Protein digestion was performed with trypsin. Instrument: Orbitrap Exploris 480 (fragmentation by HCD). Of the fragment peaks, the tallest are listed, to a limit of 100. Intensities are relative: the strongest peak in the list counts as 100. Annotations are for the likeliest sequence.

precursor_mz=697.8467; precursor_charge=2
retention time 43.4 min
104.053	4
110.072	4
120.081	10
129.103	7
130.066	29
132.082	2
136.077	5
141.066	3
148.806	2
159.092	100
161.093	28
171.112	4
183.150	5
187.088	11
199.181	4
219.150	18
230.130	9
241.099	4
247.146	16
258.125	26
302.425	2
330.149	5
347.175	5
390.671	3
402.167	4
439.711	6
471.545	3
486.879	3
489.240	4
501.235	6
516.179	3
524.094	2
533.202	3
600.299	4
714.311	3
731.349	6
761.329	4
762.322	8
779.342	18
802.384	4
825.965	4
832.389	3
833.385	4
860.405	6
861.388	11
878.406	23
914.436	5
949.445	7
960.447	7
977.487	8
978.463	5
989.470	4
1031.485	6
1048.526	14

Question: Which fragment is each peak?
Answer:
161.093	y2 +AA
347.175	y3 +W
247.146	b2 +VF
779.342	b7
878.406	b8 +V
977.487	b9 +V
1048.526	b10 +A
761.329	b7-H2O
762.322	b7-NH3
860.405	b8-H2O
861.388	b8-NH3
960.447	b9-NH3
1031.485	b10-NH3
219.150	a2
171.112	internal VA
230.130	internal AW-CO
258.125	internal AW
402.167	internal TGNE
104.053	imm M
120.081	imm F
159.092	imm W

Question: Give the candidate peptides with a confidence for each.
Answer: VFMTGNEVVAWAA [99%]

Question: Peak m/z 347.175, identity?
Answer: m/z 347.175 is assigned as y3, that is, the last 3 residues (WAA), charge 1+.

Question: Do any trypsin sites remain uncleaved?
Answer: Count: 0.